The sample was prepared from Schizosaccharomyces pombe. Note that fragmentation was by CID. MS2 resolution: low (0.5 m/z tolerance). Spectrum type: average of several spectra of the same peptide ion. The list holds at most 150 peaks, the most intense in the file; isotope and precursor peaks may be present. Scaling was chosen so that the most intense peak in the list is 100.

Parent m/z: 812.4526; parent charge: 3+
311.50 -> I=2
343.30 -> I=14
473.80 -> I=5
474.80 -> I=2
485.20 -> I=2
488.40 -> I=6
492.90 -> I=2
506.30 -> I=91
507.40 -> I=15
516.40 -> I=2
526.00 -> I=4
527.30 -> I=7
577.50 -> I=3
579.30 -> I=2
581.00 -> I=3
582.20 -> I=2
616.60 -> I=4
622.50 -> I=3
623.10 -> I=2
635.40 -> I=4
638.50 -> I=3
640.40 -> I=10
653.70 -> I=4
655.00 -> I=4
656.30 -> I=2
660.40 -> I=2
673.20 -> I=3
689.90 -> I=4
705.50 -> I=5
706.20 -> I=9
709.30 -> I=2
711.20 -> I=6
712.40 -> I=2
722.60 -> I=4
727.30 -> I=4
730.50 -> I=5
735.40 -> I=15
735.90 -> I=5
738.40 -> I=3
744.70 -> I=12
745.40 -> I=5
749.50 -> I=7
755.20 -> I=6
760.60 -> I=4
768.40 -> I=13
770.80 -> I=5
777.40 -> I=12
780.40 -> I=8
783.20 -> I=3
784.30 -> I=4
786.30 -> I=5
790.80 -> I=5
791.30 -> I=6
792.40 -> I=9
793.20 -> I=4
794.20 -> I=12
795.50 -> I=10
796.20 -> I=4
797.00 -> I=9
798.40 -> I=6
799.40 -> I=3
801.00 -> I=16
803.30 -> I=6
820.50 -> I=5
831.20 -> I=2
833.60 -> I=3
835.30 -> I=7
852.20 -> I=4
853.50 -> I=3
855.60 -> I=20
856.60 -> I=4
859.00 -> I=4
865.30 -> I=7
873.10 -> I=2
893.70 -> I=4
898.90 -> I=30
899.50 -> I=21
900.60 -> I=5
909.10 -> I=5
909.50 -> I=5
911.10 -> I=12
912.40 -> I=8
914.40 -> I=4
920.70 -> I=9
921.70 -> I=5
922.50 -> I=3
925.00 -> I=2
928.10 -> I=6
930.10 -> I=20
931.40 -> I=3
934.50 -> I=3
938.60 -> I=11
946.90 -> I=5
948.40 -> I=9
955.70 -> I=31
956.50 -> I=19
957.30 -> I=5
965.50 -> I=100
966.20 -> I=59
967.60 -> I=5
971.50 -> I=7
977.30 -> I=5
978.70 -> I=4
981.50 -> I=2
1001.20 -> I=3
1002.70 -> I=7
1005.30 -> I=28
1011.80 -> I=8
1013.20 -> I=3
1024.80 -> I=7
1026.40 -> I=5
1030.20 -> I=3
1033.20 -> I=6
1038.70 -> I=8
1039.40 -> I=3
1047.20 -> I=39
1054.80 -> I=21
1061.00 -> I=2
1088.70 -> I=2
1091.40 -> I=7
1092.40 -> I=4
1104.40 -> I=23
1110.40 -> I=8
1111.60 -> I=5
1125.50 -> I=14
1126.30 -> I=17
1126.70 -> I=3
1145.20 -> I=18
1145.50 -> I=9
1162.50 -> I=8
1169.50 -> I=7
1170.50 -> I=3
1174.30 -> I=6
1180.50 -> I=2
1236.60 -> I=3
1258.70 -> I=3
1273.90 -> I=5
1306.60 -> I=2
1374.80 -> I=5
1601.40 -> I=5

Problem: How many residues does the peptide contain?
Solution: Residue count: 23.

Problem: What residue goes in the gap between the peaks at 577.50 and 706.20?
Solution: The gap amounts to 128.70; the matching residue is glutamate (E) at residue mass 129.04.

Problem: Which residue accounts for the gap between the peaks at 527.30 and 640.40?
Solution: The gap comes to 113.10. The residue that fits is leucine or isoleucine (L/I), residue mass 113.08.

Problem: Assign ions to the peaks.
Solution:
  506.30 y4
  577.50 y5 +A
  706.20 y6 +E
  835.30 y7 +E
  948.40 y8 +I
  898.90 y16^2
  1126.30 y21^2
  527.30 b6
  640.40 b7 +L
  768.40 b8 +Q
  938.60 b10 +GL
  1374.80 b14
  744.70 b15^2 +L
  801.00 b16^2 +I
  930.10 b18^2 +EE
  965.50 b19^2 +A
  1145.20 b22^2 +YPV
  797.00 y14-H2O^2
  735.40 b15-H2O^2
  343.30 y3 or b4
  1047.20 y19^2 or b20^2
  507.40 y4 13C

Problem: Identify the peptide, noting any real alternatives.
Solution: IASAALLQGLTAYTLIEEAYPVK
Estimated probability: 99%

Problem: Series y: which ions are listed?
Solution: y4, y5, y6, y7, y8, y16 and y21.

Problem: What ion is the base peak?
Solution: The ion b19^2 accounts for m/z 965.50: the first 19 residues (IASAALLQGLTAYTLIEEA), charge 2+.